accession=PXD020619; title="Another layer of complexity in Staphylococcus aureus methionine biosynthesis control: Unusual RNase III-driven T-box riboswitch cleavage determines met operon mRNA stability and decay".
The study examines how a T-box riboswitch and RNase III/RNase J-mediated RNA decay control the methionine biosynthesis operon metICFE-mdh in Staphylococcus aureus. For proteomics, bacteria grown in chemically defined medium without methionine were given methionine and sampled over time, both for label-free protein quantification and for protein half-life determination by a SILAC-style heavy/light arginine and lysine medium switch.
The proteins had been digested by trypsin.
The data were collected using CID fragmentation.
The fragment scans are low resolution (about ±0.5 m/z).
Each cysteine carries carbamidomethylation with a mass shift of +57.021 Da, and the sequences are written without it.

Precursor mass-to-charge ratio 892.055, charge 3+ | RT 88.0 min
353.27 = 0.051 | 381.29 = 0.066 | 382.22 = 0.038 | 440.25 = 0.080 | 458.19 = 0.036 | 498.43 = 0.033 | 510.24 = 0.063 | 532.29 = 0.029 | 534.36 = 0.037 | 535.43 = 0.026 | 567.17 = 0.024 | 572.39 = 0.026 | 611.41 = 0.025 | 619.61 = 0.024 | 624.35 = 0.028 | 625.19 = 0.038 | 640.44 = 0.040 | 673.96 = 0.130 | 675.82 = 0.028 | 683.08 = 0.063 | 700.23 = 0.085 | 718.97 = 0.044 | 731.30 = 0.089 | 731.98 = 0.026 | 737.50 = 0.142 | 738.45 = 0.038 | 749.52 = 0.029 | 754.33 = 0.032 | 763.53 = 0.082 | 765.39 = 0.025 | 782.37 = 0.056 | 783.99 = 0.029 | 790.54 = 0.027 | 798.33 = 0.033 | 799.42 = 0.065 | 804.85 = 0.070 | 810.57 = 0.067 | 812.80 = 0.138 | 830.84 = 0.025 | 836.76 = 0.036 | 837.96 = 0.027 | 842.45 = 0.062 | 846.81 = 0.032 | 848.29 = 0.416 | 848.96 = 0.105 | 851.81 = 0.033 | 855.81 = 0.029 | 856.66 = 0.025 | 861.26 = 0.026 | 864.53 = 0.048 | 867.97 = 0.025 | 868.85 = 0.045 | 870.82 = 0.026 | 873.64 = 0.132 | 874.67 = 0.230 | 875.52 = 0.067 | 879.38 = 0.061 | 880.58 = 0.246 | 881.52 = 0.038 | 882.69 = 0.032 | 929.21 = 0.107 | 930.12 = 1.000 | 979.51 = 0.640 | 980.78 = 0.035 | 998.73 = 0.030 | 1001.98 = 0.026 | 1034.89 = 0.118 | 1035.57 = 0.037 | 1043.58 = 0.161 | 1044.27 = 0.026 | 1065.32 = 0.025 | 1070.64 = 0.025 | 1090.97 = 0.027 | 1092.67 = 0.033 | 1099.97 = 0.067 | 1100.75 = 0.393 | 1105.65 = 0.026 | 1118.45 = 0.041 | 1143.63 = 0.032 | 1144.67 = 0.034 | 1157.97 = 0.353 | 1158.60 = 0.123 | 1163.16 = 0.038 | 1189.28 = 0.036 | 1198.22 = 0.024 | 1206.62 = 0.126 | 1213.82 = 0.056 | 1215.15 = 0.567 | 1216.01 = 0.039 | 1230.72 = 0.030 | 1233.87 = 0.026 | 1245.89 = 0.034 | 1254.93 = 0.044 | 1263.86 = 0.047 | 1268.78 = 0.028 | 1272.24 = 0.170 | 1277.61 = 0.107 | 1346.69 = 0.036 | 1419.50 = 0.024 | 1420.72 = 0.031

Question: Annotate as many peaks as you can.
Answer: 440.25 -> y_4, 673.96 -> y_11++, 700.23 -> b_6-NH3 or y_6-H2O, 731.30 -> y_12++, 798.33 -> b_7-H2O, 812.80 -> y_13++, 848.29 -> y_14++, 930.12 -> y_15++, 979.51 -> y_16++ or b_8, 1034.89 -> y_17-H2O++ or y_17-NH3++, 1043.58 -> y_17++, 1070.64 -> y_9, 1100.75 -> y_18++, 1157.97 -> y_19++, 1215.15 -> y_20++, 1272.24 -> y_21++, 1346.69 -> y_11

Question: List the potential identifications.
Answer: MNNDNQVYAYDFEGER(+10)YDVGEK(+8) [99%]

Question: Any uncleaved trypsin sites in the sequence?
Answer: There are none.

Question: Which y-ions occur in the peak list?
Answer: y4, y9, y11, y12, y13, y14, y15, y17, y18, y19, y20 and y21.